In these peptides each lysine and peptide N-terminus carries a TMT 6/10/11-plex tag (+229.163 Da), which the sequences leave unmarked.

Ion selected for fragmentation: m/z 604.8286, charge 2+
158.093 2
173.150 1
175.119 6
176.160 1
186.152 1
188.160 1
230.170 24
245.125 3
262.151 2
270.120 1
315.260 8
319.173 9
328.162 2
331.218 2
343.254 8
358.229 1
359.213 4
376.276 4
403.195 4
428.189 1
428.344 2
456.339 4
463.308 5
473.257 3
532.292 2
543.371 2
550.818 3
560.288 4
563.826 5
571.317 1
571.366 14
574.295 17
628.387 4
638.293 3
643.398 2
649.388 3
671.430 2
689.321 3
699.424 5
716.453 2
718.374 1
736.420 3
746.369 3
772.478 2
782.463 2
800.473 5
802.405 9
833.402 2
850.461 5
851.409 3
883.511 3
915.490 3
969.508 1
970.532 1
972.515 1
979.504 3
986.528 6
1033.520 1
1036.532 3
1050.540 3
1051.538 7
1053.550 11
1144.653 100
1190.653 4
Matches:
* IIDGATM[+15.9949]SR: 99%
Modified residues: oxidation on M7; Molecular formula: C47[13C]4H90N13[15N]O17S; Share of listed intensity explained: 37%; Bonds covered: 8 of 8; Source protein: Dihydrolipoamide acetyltransferase component of pyruvate dehydrogenase complex (DBT, A0A8C0NJC4); Protein positions: 454-462; Species: Canis lupus; Precursor neutral mass: 1207.643 Da; Order taken from the database: none
Annotated peaks: y1-NH3 at 158.09, y1 at 175.12, cleaved tag at 230.17, y2-NH3 at 245.13, y2 at 262.15, a1 at 315.26, b1 at 343.25, a2 at 428.34, b2 at 456.34, a3 at 543.37, b3 at 571.37, y6-CH4SO at 574.30, b4 at 628.39, y6 at 638.29, a5 at 671.43, y7-CH4SO at 689.32, b5 at 699.42, a6 at 772.48, b6-H2O at 782.46, b6 at 800.47, y8-CH4SO at 802.41, b7-CH4SO at 883.51

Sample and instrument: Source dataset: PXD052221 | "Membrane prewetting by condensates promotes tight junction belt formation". Source organism: Canis lupus familiaris. Recorded for this sample: strain: MDCK-II. Digestion protease: trypsin. MS instrument: Orbitrap Fusion Lumos.